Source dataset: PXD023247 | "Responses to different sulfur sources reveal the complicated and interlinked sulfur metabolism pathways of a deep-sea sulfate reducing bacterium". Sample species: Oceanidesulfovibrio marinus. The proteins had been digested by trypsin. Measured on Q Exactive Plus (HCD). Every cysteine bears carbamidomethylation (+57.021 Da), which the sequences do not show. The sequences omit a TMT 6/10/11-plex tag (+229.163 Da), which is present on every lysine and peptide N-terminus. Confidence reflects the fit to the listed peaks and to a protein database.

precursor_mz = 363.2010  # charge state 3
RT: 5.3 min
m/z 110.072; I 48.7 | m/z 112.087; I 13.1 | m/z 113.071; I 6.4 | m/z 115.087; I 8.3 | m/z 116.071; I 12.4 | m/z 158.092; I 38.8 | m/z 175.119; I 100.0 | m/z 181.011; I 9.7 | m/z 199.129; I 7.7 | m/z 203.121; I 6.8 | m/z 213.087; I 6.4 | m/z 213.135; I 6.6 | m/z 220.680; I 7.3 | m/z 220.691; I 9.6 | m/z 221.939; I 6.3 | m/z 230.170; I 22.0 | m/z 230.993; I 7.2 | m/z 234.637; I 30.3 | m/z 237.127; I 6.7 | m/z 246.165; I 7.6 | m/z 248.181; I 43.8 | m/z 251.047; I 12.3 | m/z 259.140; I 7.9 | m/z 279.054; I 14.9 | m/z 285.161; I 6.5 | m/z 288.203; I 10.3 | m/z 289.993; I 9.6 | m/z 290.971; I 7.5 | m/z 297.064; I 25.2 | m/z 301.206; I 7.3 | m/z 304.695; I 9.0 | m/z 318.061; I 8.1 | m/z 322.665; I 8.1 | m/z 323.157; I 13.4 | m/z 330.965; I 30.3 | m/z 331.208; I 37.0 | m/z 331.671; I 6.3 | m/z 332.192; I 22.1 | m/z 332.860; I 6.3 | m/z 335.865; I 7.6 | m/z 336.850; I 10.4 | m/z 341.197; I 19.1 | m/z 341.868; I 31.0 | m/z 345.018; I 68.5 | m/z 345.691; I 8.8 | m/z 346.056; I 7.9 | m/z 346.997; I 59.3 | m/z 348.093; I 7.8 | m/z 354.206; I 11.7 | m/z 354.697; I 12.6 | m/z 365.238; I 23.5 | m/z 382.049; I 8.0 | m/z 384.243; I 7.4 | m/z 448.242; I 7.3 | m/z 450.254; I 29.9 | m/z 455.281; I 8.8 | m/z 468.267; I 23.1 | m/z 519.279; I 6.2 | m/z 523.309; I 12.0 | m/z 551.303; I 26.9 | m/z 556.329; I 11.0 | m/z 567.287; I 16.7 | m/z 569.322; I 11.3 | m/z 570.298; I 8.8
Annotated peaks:
175.119,y1
331.208,y3
468.267,y4
234.637,y4^2+
285.161,y5^2+
301.206,b1
448.242,b2
519.279,b3
158.092,y1-17
450.254,y4-18
551.303,y5-18
384.243,b2-64
455.281,b3-64
556.329,b4-64
341.868,parent-64^3+
110.072,imm(H)
112.087,imm(R-17)
230.170,whole tag
Match: AM[Oxidation]ATHGVR 99%
Modifications: oxidation on M2
Chemical formula: C42[13C]4H79N14[15N]O13S
Calculated mass: 1086.5807 Da
Precursor error: +0.4 ppm
Intensity explained: 42%
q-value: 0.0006
Observed mass: 1086.581 Da
Order not fixed by the main ion series: G6-V7